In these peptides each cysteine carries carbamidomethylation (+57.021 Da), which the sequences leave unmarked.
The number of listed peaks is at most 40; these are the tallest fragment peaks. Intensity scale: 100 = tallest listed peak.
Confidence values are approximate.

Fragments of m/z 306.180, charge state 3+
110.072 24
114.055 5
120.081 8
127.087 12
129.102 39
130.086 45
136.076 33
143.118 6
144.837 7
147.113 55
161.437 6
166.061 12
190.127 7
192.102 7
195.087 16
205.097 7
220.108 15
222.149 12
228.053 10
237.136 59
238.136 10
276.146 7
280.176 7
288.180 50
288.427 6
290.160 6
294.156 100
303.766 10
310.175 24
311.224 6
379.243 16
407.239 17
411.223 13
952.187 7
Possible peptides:
#1 VHGIVTYK [firm]
Mods: none
Molecular formula: C43H69N11O11
Explained intensity: 68%
Backbone bonds with an ion: 6 of 7
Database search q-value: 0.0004
Observed mass: 915.518 Da
Order not fixed by the main ion series: V1-H2
Fragment ions: immonium H at 110.07; y1-H2O at 129.10; y1-NH3 at 130.09; immonium Y at 136.08; y1 at 147.11; int. HG at 195.09; b2 at 237.14; b3-H2O at 276.15; b3 at 294.16; y2 at 310.18; a4 at 379.24; b4 at 407.24; y3 at 411.22

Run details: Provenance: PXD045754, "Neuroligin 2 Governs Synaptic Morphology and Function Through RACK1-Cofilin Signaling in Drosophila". The biological material was derived from Drosophila melanogaster. Experimental condition: extract: affinity pull-down. Digestion of the proteins employed trypsin. MS2 spectra: HCD, acquired on Q Exactive.